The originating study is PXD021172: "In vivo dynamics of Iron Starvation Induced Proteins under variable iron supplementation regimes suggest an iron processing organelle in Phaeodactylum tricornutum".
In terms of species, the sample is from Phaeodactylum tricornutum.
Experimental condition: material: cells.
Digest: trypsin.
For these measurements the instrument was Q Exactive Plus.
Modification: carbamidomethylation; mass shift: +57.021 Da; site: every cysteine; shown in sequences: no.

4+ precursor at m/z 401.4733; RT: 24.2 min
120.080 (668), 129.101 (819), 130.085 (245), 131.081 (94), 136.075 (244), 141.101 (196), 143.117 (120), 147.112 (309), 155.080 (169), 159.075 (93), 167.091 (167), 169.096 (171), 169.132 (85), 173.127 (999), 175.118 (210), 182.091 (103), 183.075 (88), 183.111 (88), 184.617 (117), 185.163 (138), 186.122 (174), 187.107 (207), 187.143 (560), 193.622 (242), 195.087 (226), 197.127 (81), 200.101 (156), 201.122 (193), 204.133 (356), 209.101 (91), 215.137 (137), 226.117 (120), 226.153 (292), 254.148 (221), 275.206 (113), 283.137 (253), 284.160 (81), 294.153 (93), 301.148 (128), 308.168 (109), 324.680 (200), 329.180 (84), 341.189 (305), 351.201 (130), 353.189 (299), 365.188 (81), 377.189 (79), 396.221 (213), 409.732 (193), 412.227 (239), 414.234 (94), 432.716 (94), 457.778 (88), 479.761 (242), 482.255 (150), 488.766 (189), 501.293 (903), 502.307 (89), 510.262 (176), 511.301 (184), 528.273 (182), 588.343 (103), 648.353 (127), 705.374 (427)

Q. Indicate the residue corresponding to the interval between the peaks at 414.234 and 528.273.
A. gap=114.039; residue=asparagine (N); residue mass=114.043

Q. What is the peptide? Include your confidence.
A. QATINVGTIGHVAHGK
Probability: 99%

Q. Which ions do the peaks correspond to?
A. [(129.101, "y(1)-H2O"), (130.085, "y(1)-NH3"), (147.112, "y(1)"), (182.091, "b(2)-H2O"), (183.075, "b(2)-NH3"), (186.122, "y(2)-H2O"), (187.107, "y(2)-NH3"), (200.101, "b(2)"), (204.133, "y(2)"), (283.137, "b(3)-H2O"), (294.153, "internal GHV"), (301.148, "b(3)"), (308.168, "internal IGH"), (324.680, "y(6)²⁺"), (329.180, "internal TIN"), (341.189, "y(3)"), (353.189, "y(7)²⁺"), (365.188, "internal GHVA"), (396.221, "b(4)-H2O"), (409.732, "y(8)²⁺"), (412.227, "y(4)"), (414.234, "b(4)"), (479.761, "y(10)-H2O²⁺"), (488.766, "y(10)²⁺"), (510.262, "b(5)-H2O"), (528.273, "b(5)"), (648.353, "y(6)"), (705.374, "y(7)")]